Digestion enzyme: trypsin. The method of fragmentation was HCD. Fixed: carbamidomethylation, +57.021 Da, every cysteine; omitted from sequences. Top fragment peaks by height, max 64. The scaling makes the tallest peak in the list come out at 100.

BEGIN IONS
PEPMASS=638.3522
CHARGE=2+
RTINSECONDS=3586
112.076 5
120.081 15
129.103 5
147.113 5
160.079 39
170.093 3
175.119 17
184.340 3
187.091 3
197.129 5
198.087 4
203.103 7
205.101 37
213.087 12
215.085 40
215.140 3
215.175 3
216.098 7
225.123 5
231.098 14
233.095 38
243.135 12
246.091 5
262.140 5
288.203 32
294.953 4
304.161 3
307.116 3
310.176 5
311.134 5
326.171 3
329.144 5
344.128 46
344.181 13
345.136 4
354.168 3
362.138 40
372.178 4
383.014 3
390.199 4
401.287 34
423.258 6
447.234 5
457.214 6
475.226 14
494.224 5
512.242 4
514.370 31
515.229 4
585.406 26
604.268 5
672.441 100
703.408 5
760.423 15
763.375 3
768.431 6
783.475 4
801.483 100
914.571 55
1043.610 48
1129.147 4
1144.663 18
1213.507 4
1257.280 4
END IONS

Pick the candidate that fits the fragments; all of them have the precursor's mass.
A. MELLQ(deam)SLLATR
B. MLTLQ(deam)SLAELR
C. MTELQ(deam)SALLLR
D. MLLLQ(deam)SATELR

Answer: C

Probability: 99%
Ions assigned:
175.119	y1
203.103	internal-TE-CO
205.101	a2
213.087	internal-TE-H2O
215.085	b2-H2O
215.140	internal-EL-CO
225.123	internal-EL-H2O
231.098	internal-TE
233.095	b2
243.135	internal-EL
288.203	y2
326.171	internal-TEL-H2O
344.128	b3-H2O
344.181	internal-TEL
354.168	internal-ELQ(deam)-H2O
362.138	b3
372.178	internal-ELQ(deam)
401.287	y3
457.214	b4-H2O
475.226	b4
514.370	y4
585.406	y5
604.268	b5
672.441	y6
783.475	y7-H2O
801.483	y7
914.571	y8
1043.610	y9
1144.663	y10